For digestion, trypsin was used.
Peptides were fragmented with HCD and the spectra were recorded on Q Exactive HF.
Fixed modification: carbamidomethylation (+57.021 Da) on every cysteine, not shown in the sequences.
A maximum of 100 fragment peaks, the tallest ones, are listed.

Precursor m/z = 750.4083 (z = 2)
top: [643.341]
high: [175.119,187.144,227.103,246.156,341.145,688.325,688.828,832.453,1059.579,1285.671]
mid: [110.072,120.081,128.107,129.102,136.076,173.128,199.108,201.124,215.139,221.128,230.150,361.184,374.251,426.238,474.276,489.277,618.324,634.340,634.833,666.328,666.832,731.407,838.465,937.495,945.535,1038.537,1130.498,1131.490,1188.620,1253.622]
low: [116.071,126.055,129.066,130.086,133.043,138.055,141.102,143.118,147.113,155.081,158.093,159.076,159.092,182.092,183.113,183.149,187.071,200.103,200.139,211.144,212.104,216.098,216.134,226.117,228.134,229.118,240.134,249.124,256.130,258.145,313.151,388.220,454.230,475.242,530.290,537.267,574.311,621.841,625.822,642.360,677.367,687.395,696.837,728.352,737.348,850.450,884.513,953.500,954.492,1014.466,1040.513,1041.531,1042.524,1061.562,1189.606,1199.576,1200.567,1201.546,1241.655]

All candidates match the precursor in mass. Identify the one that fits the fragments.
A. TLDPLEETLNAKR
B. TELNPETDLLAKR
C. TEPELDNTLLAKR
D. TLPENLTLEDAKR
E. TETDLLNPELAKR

TLPENLTLEDAKR (D).

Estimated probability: 99%
Peak annotations:
- 175.119: y1
- 374.251: y3
- 489.277: y4
- 618.324: y5
- 731.407: y6
- 832.453: y7
- 945.535: y8
- 1059.579: y9
- 530.290: y9++
- 1188.620: y10
- 1285.671: y11
- 643.341: y11++
- 215.139: b2
- 158.093: y1-NH3
- 634.340: y11-H2O++
- 634.833: y11-NH3++
- 537.267: b5-H2O
- 187.144: a2
- 341.145: int(PEN)
- 454.230: int(LPEN)